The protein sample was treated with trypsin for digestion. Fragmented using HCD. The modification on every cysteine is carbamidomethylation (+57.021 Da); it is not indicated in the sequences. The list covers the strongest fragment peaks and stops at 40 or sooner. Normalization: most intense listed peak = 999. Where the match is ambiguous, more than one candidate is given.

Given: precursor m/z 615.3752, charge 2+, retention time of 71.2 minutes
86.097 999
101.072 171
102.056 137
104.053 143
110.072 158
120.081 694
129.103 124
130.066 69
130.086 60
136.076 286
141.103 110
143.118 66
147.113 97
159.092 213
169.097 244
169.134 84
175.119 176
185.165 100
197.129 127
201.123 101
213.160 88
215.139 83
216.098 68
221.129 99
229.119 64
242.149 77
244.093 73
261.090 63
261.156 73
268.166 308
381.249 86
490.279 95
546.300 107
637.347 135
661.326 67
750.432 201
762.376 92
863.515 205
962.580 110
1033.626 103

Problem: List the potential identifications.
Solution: VPAVLIFPAFR 99%

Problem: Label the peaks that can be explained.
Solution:
86.097  L/I immonium
120.081  F immonium
141.103  PA-28 internal
169.097  PA internal
169.134  a2
175.119  y1
185.165  VL-28 internal
197.129  b2
213.160  VL internal
268.166  b3
381.249  PAVL internal
490.279  y4
637.347  y5
750.432  y6
863.515  y7
962.580  y8
1033.626  y9

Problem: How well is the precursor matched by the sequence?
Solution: The calculated value is m/z 615.3739, and the resulting error is +2.1 ppm.

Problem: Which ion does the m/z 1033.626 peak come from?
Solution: Ion y9 is the peak at m/z 1033.626: the last 9 residues (AVLIFPAFR), charge 1+.

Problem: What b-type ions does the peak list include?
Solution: b2 and b3.

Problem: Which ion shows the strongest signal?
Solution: The m/z 86.097 peak is L/I immonium, meaning the immonium ion of leucine or isoleucine.